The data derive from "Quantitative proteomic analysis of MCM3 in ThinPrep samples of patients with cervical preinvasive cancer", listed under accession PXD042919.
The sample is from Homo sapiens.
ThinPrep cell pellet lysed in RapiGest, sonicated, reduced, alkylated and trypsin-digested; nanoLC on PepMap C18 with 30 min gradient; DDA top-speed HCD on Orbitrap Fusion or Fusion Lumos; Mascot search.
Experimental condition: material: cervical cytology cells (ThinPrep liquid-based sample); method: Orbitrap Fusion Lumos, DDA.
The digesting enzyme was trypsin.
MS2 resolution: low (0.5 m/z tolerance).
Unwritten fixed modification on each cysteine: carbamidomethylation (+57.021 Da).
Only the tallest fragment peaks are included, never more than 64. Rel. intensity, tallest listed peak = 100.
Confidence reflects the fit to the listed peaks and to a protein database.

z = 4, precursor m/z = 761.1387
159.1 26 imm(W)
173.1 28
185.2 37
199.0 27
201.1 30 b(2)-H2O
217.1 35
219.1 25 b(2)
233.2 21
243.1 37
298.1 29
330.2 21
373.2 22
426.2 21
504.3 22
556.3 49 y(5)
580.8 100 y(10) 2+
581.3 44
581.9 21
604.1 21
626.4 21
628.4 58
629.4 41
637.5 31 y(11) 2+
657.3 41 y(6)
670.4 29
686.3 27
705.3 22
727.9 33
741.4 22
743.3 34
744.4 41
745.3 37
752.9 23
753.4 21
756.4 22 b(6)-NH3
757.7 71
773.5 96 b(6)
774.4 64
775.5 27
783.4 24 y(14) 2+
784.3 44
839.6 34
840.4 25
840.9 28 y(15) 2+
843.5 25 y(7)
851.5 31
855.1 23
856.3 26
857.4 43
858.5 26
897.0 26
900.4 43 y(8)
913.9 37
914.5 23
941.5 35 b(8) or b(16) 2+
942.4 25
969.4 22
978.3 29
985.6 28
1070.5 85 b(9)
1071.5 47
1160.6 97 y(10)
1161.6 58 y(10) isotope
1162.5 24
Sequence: AFVRWLPAEYEDGFSLPYGWTPGVKR (almost certain, 99%)
Modifications: none
Calculated monoisotopic mass: 3040.5236 Da
Bond coverage: 11 of 25
Organism: Homo sapiens